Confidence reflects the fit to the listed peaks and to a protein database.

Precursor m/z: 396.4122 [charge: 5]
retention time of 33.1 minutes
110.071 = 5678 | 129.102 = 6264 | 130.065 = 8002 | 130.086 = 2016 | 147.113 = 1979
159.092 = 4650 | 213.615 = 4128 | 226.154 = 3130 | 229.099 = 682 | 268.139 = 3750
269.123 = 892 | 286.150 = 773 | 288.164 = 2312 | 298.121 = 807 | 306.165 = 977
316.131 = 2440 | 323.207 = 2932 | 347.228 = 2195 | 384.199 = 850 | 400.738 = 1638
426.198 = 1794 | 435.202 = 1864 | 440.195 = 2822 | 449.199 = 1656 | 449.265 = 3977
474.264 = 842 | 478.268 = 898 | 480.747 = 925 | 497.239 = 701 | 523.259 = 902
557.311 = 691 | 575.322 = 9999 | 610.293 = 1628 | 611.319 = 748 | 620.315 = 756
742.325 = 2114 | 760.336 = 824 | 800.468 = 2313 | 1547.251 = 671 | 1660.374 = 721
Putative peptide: Q(+0.98)RWSSNHLAPPKPMSLK 95%
Modified residues: deamidation on Q1; Chemical formula: C88H140N26O24S; Calculated monoisotopic mass: 1977.0255 Da; Error: -0.4 ppm; Bond coverage: 9 of 16
Fragment annotation: {"H immonium": 110.071, "y1-H2O": 129.102, "y1-NH3": 130.086, "y1": 147.113, "W immonium": 159.092, "internal PK": 226.154, "internal PM": 229.099, "b2-H2O": 268.139, "b2-NH3": 269.123, "b2": 286.150, "y5^2": 288.164, "internal PMS-H2O": 298.121, "internal PMS": 316.131, "internal PPK": 323.207, "y3": 347.228, "y7^2": 400.738, "b7-H2O^2": 440.195, "b7^2": 449.199, "y8^2": 449.265, "y4": 478.268, "y5-H2O": 557.311, "y5": 575.322, "b16^3": 611.319, "b6-H2O": 742.325, "b6": 760.336, "y7": 800.468}

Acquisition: The sample was taken from Homo sapiens. Fragmentation technique: HCD.